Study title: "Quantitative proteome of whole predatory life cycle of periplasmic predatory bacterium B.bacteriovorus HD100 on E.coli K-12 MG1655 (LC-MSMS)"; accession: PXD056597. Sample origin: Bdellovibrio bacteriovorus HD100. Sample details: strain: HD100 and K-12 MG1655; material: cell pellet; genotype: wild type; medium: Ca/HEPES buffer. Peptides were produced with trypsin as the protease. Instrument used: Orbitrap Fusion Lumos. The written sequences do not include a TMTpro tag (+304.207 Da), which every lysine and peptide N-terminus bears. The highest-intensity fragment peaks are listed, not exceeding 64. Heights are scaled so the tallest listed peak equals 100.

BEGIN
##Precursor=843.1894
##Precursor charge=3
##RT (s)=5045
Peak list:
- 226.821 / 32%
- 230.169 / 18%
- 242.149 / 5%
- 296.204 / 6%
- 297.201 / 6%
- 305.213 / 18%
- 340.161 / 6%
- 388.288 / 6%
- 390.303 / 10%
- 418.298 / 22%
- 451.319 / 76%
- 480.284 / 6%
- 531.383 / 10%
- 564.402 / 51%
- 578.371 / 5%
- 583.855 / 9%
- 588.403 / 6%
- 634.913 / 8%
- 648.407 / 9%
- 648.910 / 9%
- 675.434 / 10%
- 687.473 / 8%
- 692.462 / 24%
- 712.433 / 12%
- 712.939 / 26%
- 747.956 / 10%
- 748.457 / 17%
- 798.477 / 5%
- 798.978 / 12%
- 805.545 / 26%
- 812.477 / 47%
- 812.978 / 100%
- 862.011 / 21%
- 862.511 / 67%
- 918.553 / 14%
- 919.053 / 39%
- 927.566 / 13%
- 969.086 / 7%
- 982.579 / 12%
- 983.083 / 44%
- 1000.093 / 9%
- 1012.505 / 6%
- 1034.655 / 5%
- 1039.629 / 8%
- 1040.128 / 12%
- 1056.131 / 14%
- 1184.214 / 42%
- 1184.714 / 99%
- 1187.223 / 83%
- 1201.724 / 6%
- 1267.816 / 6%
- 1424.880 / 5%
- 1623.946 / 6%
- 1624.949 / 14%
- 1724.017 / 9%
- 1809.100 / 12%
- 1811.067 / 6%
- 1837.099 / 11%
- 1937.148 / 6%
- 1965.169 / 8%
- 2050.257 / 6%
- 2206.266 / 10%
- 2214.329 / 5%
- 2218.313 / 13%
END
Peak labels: 305.213: cleaved tag; 340.161: internal-PNQ; 390.303: a1; 418.298: b1; 451.319: y1; 531.383: b2; 564.402: y2; 588.403: b3; 648.407: b9^2; 648.910: b9^2+i; 675.434: y3-NH3; 687.473: b4; 692.462: y3; 712.433: b10^2; 747.956: b11^2; 748.457: b11^2+i; 805.545: y4; 812.477: b12^2; 862.011: b13^2; 918.553: b14^2; 982.579: b15^2; 1623.946: b12
Peptide call: ILGVRPNQIQAEVLQIK
How sure: 99%
Mods: only the fixed ones | Chemical formula: C102[13C]14H201N27[15N]4O30 | Theoretical neutral mass: 2526.5507 Da | Precursor mass error: -1.7 ppm | Share of listed intensity explained: 34% | Bond coverage: 12 of 16 | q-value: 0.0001 | Taxon: Bdellovibrio bacteriovorus